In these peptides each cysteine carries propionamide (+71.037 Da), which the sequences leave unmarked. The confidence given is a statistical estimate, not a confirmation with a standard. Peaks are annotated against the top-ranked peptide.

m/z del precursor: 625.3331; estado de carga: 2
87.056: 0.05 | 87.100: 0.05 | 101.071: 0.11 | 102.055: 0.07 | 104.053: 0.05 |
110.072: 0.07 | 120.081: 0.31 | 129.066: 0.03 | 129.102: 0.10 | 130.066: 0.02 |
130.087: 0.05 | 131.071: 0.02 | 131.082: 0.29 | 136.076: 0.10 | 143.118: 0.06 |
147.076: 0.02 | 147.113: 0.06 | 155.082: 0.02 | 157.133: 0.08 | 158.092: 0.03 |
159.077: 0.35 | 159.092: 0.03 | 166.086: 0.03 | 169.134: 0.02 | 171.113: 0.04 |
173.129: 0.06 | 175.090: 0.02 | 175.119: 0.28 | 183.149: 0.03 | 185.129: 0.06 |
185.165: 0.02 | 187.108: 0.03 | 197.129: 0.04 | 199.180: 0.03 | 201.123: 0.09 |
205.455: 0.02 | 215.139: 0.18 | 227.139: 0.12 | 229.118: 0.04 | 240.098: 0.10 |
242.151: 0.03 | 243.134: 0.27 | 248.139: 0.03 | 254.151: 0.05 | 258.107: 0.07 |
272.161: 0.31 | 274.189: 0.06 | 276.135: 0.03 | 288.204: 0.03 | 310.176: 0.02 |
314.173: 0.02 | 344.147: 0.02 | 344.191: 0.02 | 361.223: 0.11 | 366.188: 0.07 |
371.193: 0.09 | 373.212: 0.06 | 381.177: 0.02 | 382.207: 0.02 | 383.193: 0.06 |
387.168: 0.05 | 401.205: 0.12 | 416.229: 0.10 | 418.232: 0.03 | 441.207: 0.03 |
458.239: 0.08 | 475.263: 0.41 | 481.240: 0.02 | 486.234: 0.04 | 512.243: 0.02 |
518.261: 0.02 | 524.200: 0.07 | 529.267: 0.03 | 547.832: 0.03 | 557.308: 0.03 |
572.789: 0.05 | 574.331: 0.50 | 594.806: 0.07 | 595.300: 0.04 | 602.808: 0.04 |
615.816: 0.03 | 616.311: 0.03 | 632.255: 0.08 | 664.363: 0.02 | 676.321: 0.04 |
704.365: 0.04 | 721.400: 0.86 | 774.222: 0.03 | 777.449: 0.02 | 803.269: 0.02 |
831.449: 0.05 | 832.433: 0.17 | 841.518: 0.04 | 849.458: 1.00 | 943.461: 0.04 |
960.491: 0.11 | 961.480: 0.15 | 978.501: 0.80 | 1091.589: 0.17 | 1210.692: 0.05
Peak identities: 849.458 (y7); 721.400 (y6); 978.501 (y8); 574.331 (y5); 475.263 (y4); 159.077 (b2); 272.161 (b3); 120.081 (Imm-F); 131.082 (a2); 175.119 (y1); 243.134 (LE internal); 215.139 (LE-CO internal); 832.433 (y7-NH3); 1091.589 (y9); 961.480 (y8-NH3); 401.205 (b4); 101.071 (Imm-Q); 361.223 (y3); 960.491 (y8-H2O); 240.098 (EQ-H2O internal); 416.229 (y7-H2O++); 371.193 (LEQ internal); 458.239 (y4-NH3); 157.133 (AL-CO internal); 258.107 (EQ internal); 102.055 (Imm-E); 185.129 (AL internal); 383.193 (b4-H2O); 274.189 (y2); 87.056 (Imm-N); 254.151 (b3-H2O); 831.449 (y7-H2O); 276.135 (QF internal); 557.308 (y5-NH3); 529.267 (b5); 158.092 (y1-NH3); 248.139 (QF-CO internal); 187.108 (SV internal); 518.261 (LEQF internal); 481.240 (y8-NH3++); 314.173 (ALE internal); 344.191 (y3-NH3)
Likeliest peptide: SALEQFVNSVR, probability 99%
Calculated mass: 1248.6463 Da
Precursor error: +4.3 ppm
Cleavages seen: 9 of 10
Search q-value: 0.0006
Protein match: COP9 signalosome complex subunit 3 (COPS3, Q9UNS2)
Residues: 3-13
Species: Homo sapiens
Peptide ends: one end was not made by the enzyme
Order not fixed by the main ion series: S1-A2

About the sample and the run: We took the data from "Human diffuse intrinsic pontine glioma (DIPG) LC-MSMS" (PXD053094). Sample species: Homo sapiens. Recorded for this sample: material: anti-Flag immunoprecipitate from whole-cell lysate; extract: Flag affinity pull-down, SDS-PAGE gel bands. Cleavage enzyme: trypsin. Acquisition details: instrument Q Exactive HF, fragmentation HCD.